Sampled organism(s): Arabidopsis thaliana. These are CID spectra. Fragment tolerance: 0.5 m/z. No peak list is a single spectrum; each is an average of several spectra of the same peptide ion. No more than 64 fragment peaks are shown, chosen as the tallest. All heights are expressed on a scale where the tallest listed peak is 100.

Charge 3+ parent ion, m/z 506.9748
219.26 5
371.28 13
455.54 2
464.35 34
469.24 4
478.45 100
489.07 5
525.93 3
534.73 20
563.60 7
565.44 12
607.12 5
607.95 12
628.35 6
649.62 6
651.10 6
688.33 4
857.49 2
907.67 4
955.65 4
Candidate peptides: {"[iTRAQ8plex]-HVAEDVLK[iTRAQ8plex]": 0.95}
Elemental formula: C54[13C]14H115N17[15N]2O19 | Intensity explained: 59% | Bonds covered: 4 of 7 | Protein's organism: Arabidopsis thaliana | Order not fixed by the main ion series: H1-A3, D5-V6
Assignments: 478.45 b6++, 534.73 b7++, 371.28 b4++, 955.65 b6, 469.24 b6-H2O++, 907.67 y5, 525.93 b7-H2O++